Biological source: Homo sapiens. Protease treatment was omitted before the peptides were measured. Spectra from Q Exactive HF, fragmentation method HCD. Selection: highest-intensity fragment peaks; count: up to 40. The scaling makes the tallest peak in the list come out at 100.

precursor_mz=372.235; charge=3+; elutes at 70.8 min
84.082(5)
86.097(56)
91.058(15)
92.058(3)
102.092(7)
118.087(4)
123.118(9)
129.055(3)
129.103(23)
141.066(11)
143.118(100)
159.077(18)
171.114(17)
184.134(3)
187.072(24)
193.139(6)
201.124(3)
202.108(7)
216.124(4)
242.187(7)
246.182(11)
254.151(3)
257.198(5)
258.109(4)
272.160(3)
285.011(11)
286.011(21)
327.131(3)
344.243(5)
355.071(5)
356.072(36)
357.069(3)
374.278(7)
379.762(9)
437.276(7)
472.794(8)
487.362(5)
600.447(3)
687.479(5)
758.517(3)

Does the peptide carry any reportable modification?
No, none to report.

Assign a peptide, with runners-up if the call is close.
GLADASLLKKV
Assignment confidence: almost certain, 99%

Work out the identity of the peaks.
143.12 = a2; 86.10 = imm L/I; 187.07 = internal AD; 159.08 = internal AS; 171.11 = b2; 246.18 = y2; 141.07 = internal AS-H2O; 379.76 = y7++; 472.79 = y9++; 242.19 = internal LK; 437.28 = y8++; 374.28 = y3; 257.20 = internal KK; 487.36 = y4; 687.48 = y6; 84.08 = imm K-NH3; 344.24 = y6++; 118.09 = y1; 258.11 = internal ADA; 758.52 = y7; 254.15 = internal ASL-H2O; 272.16 = internal ASL; 201.12 = internal SL; 600.45 = y5

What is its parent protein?
Ataxin-10 (ATXN10, Q9UBB4), residues 443 to 453.

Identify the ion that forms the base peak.
m/z 143.118 is a2: the first 2 residues (GL), charge 1+, minus CO.